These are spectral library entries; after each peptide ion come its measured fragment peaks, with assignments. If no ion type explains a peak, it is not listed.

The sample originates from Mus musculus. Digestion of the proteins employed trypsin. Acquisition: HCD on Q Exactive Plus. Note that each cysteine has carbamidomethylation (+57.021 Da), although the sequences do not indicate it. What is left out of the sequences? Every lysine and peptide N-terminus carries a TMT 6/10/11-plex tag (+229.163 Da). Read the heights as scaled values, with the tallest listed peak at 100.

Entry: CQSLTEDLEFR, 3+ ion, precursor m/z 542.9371
102.06 ... 29 [imm(E)];
120.08 ... 24 [imm(F)];
158.09 ... 27 [y1-NH3+];
175.12 ... 71 [y1+];
201.12 ... 20 [int(SL)];
203.10 ... 25 [int(TE-CO)];
229.12 ... 11 [int(DL)];
230.17 ... 69 [tag ion];
231.10 ... 13 [int(TE)];
243.13 ... 8 [int(LE)];
245.08 ... 11 [int(ED)];
305.16 ... 26 [y2-NH3+];
322.19 ... 91 [y2+];
346.12 ... 18 [int(TED)];
358.16 ... 8 [int(EDL)];
362.20 ... 16 [a1+];
390.20 ... 51 [b1+];
451.23 ... 27 [y3+];
455.22 ... 9 [y7++];
490.26 ... 16 [a2+];
518.26 ... 65 [b2+];
564.31 ... 58 [y4+];
577.30 ... 32 [a3+];
587.28 ... 46 [b3-H2O+];
605.29 ... 100 [b3+];
679.34 ... 47 [y5+];
690.38 ... 14 [a4+];
718.37 ... 24 [b4+];
801.41 ... 10 [b5-H2O+];
808.38 ... 28 [y6+];
909.43 ... 38 [y7+]
Confidence: 0.99

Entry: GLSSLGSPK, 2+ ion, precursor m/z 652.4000
230.17 ... 100 [tag ion];
259.20 ... 5 [a1+];
287.19 ... 19 [b1+];
372.28 ... 14 [a2+];
376.27 ... 19 [y1+];
400.27 ... 20 [b2+];
473.33 ... 54 [y2+];
487.31 ... 14 [b3+];
546.34 ... 6 [a4+];
556.33 ... 5 [b4-H2O+];
560.36 ... 9 [y3+];
574.34 ... 19 [b4+];
617.38 ... 21 [y4+];
643.40 ... 8 [precursor-H2O++];
659.43 ... 9 [a5+];
687.42 ... 12 [b5+];
730.46 ... 6 [y5+];
744.44 ... 14 [b6+];
803.48 ... 10 [a7+];
813.46 ... 4 [b7-H2O+];
817.49 ... 6 [y6+];
831.47 ... 21 [b7+];
904.53 ... 10 [y7+]
Confidence: 0.99

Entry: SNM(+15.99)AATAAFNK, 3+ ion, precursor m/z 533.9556
120.08 ... 88 [imm(F)];
145.10 ... 13 [int(AT-CO)];
155.08 ... 13 [int(AT-H2O)];
173.09 ... 22 [int(AT)];
191.12 ... 21 [int(AF-CO)];
219.11 ... 5 [int(AF)];
226.12 ... 19 [int(AAT-H2O)];
230.17 ... 77 [tag ion];
244.13 ... 8 [int(AAT)];
262.12 ... 5 [int(FN)];
317.20 ... 7 [b1+];
376.27 ... 62 [y1+];
431.24 ... 63 [b2+];
473.29 ... 22 [y2-NH3+];
490.32 ... 100 [y2+];
514.28 ... 14 [b3-CH4SO+];
578.28 ... 66 [b3+];
585.32 ... 16 [b4-CH4SO+];
620.36 ... 5 [y3-NH3+];
621.32 ... 12 [a4+];
637.38 ... 66 [y3+];
649.32 ... 55 [b4+];
656.35 ... 12 [b5-CH4SO+];
692.36 ... 6 [a5+];
708.42 ... 38 [y4+];
720.35 ... 27 [b5+];
757.40 ... 8 [b6-CH4SO+];
779.46 ... 10 [y5+];
803.39 ... 25 [b6-H2O+];
821.40 ... 12 [b6+];
828.44 ... 3 [b7-CH4SO+];
880.51 ... 6 [y6+];
892.43 ... 3 [b7+];
899.47 ... 2 [b8-CH4SO+];
963.47 ... 5 [b8+]
Confidence: 0.99